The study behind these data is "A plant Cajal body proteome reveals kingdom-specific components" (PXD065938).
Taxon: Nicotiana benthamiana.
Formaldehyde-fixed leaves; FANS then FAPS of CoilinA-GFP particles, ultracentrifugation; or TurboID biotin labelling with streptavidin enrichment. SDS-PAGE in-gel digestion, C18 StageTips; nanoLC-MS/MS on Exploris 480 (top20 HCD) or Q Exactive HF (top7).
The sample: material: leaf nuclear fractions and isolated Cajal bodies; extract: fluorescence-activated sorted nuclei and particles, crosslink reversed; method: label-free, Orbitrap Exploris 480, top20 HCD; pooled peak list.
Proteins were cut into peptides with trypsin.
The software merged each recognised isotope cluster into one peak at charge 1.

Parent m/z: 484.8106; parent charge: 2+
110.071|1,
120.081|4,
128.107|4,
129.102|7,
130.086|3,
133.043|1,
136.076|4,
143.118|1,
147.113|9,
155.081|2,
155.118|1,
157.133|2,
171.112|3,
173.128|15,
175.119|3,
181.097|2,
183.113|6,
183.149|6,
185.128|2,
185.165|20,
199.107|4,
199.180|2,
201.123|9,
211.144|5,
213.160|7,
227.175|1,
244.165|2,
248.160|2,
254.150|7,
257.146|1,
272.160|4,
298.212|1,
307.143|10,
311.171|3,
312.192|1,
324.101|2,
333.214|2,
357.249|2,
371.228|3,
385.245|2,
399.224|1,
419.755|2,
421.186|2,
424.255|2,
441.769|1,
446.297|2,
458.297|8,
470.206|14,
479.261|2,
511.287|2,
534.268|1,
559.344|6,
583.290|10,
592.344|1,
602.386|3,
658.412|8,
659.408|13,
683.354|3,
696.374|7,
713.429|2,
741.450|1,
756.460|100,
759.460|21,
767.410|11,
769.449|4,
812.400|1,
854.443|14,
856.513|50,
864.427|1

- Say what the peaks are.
  147.113: y1 +K
333.214: y3 +SV
446.297: y4 +I
602.386: y6 +GV
659.408: y7 +G
756.460: y8 +P
213.160: b2 +IV
424.255: b5 +PGG
129.102: y1-H2O
130.086: y1-NH3
419.755: y9-NH3++
185.165: a2
254.150: int(VPG)
311.171: int(VPGG)
511.287: int(PGGVIS)

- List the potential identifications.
  - IVPGGVISVK | 99%

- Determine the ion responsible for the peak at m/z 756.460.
  Ion: y8. m/z: 756.460. Corresponds to the last 8 residues (PGGVISVK), charge 1+.

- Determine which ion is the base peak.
  The m/z 756.460 peak is y8, meaning the last 8 residues (PGGVISVK), charge 1+.

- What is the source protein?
  RNA cytidine acetyltransferase (LOC104233151, A0A1U7XCW2, Nicotiana sylvestris), residues 988 to 997; number of other genes with the same peptide: 4.

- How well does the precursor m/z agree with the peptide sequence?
  Expected m/z 484.8106; deviation 0.0 ppm.